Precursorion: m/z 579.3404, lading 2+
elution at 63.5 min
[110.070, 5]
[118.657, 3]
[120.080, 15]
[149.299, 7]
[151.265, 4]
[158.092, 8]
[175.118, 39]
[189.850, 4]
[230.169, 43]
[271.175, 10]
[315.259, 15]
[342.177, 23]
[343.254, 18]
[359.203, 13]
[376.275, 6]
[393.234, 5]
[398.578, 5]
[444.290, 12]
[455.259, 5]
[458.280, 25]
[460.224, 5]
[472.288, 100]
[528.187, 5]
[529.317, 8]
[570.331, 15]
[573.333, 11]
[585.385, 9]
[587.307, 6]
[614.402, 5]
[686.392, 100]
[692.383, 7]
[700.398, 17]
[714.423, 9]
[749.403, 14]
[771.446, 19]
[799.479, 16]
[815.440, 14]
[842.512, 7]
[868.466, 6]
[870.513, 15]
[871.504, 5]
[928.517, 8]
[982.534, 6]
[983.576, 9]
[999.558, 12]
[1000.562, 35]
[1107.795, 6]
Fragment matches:
* 175.118 = y1 +R
* 359.203 = y3 +PS
* 472.288 = y4 +L
* 587.307 = y5 +D
* 700.398 = y6 +L
* 343.254 = b1 +(tmt)-L
* 458.280 = b2 +D
* 686.392 = b4 +LD
* 799.479 = b5 +L
* 158.092 = y1-NH3
* 342.177 = y3-NH3
* 455.259 = y4-NH3
* 315.259 = a1
* 570.331 = precursor-H2O^2
* 230.169 = cleaved tag
Interpretation: (tmt)-LDLDLPSR [99%]
PTMs: a TMT 6/10/11-plex tag on the N-terminus; Explained intensity: 60%; From protein: Adenomatous polyposis coli protein 2 (Apc2, Q9Z1K7); Protein positions: 959-966; Organism: Mus musculus; Precursor neutral mass: 1156.666 Da; Order not shown by the fragments: P6-S7

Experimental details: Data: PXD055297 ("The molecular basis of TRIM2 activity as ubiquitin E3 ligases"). The study's record names Homo sapiens and Mus musculus. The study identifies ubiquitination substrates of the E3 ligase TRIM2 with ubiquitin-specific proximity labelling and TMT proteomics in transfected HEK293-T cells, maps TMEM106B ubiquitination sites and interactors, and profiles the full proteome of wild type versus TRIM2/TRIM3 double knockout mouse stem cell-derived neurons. Conditions of this sample: method: TMT isobaric labelling, high pH reversed-phase fractionation, nanoLC-MS/MS DDA; fraction: fraction 11. Enzyme: trypsin. Frag. method: HCD.